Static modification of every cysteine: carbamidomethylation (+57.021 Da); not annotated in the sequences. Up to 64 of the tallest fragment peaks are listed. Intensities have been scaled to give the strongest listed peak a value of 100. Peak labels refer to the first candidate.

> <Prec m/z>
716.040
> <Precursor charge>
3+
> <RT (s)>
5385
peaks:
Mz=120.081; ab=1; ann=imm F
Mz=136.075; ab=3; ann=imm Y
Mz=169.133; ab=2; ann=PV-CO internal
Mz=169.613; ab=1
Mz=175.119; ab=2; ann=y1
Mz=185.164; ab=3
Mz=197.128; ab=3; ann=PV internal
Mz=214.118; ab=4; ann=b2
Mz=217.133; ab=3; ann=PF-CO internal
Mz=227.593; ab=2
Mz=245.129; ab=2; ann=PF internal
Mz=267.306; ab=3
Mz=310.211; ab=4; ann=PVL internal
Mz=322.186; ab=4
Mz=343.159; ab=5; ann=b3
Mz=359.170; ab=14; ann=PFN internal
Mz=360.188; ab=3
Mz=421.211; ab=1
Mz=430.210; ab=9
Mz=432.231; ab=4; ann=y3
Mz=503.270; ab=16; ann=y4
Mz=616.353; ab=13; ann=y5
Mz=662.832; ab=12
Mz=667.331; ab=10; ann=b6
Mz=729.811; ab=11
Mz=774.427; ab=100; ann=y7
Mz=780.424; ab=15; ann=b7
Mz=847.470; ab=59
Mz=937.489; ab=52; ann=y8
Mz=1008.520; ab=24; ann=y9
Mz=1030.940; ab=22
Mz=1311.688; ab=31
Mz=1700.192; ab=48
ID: VNEQPVLPFNAYGTLAWAR
Chance of being right: 0.99
Alternative assignments: none found
Chemical formula: C100H148N26O27 | Calculated mass: 2145.1007 Da | Matched intensity: 57% | From protein: peptidylprolyl isomerase (CHLRE_03g189800v5, A8IRU6) | Species: Chlamydomonas reinhardtii | Observed mass: 2145.098 Da | Residues the ladder does not order: V1-N2, Q4-V6, P8-N10, G13-T14, W17-A18

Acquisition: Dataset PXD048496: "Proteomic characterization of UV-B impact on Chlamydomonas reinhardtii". This sample is of Chlamydomonas reinhardtii origin. Sample details: material: cells, membrane-enriched pellet; treatment: UV-B; time: 16 h; medium: High Salt Medium. Enzyme: trypsin. Spectra from Q Exactive HF.